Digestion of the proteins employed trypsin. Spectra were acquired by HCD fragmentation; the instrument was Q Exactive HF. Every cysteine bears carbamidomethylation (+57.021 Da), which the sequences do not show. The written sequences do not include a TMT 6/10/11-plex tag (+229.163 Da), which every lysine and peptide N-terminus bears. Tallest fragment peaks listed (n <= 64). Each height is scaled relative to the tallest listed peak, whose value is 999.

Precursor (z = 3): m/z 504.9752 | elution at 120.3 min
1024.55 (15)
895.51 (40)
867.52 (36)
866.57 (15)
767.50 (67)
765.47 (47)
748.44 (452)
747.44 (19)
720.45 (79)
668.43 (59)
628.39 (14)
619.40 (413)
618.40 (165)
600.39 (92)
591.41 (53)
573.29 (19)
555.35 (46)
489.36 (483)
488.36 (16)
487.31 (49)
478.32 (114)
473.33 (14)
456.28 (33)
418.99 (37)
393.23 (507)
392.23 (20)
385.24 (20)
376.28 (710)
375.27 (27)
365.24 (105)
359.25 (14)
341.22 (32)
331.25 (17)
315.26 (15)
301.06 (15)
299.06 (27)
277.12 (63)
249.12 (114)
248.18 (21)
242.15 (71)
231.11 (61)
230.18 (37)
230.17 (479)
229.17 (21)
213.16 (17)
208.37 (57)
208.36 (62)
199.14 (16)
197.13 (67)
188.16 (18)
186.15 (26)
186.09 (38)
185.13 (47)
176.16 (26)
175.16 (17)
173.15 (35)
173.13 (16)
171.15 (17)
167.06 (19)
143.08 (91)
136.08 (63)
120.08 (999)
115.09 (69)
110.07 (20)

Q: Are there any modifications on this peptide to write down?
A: No, there is none to report.

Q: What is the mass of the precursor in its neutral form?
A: Using (m/z − 1.00728) × 3, the mass is 1511.904 Da.

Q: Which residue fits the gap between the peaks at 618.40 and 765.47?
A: Spacing 147.07 -> phenylalanine (F), residue mass 147.07.

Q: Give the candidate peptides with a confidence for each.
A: YLIEFELK
ID confidence: 0.99

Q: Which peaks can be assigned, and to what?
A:
- 376.28: y(1)
- 489.36: y(2)
- 618.40: y(3)
- 765.47: y(4)
- 393.23: b(1)
- 619.40: b(3)
- 748.44: b(4)
- 895.51: b(5)
- 1024.55: b(6)
- 359.25: y(1)-NH3
- 600.39: y(3)-H2O
- 365.24: a(1)
- 478.32: a(2)
- 591.41: a(3)
- 720.45: a(4)
- 867.52: a(5)
- 249.12: internal EF-CO
- 277.12: internal EF
- 120.08: imm(F)
- 136.08: imm(Y)
- 230.17: intact tag

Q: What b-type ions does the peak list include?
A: b1, b3, b4, b5 and b6.

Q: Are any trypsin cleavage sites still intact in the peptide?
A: The peptide contains none.

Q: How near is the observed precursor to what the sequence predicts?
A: m/z calculated: 504.9741. Resulting error: +2.2 ppm.

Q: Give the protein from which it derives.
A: GTPase-activating protein and VPS9 domain-containing protein 1 (GAPVD1, Q14C86), residues 155 to 162.